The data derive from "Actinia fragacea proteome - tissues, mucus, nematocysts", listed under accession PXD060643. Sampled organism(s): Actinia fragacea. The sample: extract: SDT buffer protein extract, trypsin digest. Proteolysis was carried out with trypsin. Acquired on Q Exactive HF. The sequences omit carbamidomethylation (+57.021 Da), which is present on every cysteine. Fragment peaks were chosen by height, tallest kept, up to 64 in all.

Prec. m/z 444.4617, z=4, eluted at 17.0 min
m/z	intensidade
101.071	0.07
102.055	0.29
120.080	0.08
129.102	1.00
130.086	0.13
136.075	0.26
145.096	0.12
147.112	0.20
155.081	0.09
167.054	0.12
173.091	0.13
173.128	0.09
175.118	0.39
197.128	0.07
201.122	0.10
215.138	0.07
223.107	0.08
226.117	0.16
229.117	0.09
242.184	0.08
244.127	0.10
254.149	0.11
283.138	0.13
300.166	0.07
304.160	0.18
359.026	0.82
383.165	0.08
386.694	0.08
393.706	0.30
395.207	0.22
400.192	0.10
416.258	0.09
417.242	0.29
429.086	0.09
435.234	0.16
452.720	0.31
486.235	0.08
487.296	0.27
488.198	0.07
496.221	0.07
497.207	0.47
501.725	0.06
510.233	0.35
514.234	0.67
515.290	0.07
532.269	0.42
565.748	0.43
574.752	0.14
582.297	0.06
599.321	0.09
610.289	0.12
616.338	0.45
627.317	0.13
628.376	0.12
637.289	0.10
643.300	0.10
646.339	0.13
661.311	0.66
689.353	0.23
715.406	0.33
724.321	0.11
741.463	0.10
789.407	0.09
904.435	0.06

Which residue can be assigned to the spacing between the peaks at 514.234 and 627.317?
Delta = 113.083; match: leucine or isoleucine (L/I) (residue mass 113.084).

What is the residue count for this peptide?
14 amino acid residues.

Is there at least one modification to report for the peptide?
Negative.

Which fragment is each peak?
175.118	y1 +R
304.160	y2 +E
417.242	y3 +L
532.269	y4 +D
661.311	y5 +E
789.407	y6 +K
395.207	y6²⁺
904.435	y7 +D
452.720	y7²⁺
510.233	y8²⁺ +D
574.752	y9²⁺ +E
400.192	b3 +QRD
514.234	b4 +N
627.317	b5 +L
643.300	y5-H2O
386.694	y6-NH3²⁺
501.725	y8-NH3²⁺
565.748	y9-H2O²⁺
383.165	b3-NH3
496.221	b4-H2O
497.207	b4-NH3
610.289	b5-NH3
101.071	a1
486.235	a4
599.321	a5
201.122	internal-DL-CO
229.117	internal-DL
244.127	internal-DK
488.198	internal-EDDK
102.055	imm E

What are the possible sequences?
QRDNLEDDKEDLER (firm)
Probably mixed in: ATVEALQR [z=2] - b2 173.091, y3 416.258, y4 487.296, y5 616.338, y6 715.406